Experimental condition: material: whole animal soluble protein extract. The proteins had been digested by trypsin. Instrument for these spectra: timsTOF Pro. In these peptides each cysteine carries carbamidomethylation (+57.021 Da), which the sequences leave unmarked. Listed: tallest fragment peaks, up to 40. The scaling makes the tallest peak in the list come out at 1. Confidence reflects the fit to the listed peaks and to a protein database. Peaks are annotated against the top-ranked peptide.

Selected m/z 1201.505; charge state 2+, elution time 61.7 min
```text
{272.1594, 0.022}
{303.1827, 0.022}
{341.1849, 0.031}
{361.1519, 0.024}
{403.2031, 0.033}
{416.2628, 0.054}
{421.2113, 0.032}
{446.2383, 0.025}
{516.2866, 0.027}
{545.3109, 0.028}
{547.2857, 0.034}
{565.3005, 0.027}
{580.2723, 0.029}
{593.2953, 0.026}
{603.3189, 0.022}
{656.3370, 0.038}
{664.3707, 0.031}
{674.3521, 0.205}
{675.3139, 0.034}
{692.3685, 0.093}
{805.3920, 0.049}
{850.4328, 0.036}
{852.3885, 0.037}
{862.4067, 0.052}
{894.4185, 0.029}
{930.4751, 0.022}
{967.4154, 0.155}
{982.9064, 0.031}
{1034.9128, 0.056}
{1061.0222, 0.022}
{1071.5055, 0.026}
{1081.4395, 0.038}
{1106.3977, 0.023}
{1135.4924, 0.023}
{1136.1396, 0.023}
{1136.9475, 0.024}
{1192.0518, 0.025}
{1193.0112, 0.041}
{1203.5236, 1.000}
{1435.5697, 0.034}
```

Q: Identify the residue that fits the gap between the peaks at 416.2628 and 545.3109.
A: The match is glutamate (E): gap 129.0481, residue mass 129.0426.

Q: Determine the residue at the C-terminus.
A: Residue: arginine (R).

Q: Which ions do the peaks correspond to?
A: 272.1594 [ISA internal], 303.1827 [y2+], 403.2031 [b4-H2O+], 416.2628 [y3+], 421.2113 [b4+], 545.3109 [y4+], 565.3005 [a6+], 593.2953 [b6+], 656.3370 [y5-H2O+], 664.3707 [a7+], 674.3521 [y5+], 692.3685 [b7+], 805.3920 [y6+], 852.3885 [b8+], 967.4154 [b9+], 982.9064 [y16-NH3++], 1034.9128 [y17++], 1193.0112 [p-NH3++], 1435.5697 [y11+]

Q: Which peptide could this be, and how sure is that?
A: YGISATVCDPEECDMEELQR 99%